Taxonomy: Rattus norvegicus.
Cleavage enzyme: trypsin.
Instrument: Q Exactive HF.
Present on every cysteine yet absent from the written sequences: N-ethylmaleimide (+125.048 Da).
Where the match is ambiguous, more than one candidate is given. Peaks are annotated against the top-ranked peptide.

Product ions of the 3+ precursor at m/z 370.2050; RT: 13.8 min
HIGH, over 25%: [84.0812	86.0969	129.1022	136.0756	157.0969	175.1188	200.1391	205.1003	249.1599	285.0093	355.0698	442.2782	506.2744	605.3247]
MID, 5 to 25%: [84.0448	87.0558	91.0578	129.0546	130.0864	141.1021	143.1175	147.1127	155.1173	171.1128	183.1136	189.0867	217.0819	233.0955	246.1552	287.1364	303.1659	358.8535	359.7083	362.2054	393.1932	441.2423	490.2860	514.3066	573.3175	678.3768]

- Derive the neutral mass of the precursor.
  Multiplying (m/z − 1.00728) by 3 gives a neutral mass of 1107.593 Da.

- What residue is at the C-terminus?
  It is lysine (K).

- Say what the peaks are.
  y1 +K (147.11) | y3 +NT (362.21) | y5 +DK (605.32) | y5^2+ (303.17) | y6^2+ +I (359.71) | y7^2+ +Y (441.24) | y1-H2O (129.10) | y1-NH3 (130.09) | a1 (87.06) | a2 (200.14) | imm K-NH3 (84.08) | imm L/I (86.10) | imm Y (136.08)

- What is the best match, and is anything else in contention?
  NIYIDKNTK
Posterior probability: 99%
Alternatives: nothing close

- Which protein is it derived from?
  Succinate--CoA ligase [ADP/GDP-forming] subunit alpha, mitochondrial (Suclg1, P13086), residues 49 to 57.

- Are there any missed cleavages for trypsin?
  1 altogether: after K6.

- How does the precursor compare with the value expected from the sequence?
  The calculated m/z is 370.2048, so the error is +0.7 ppm.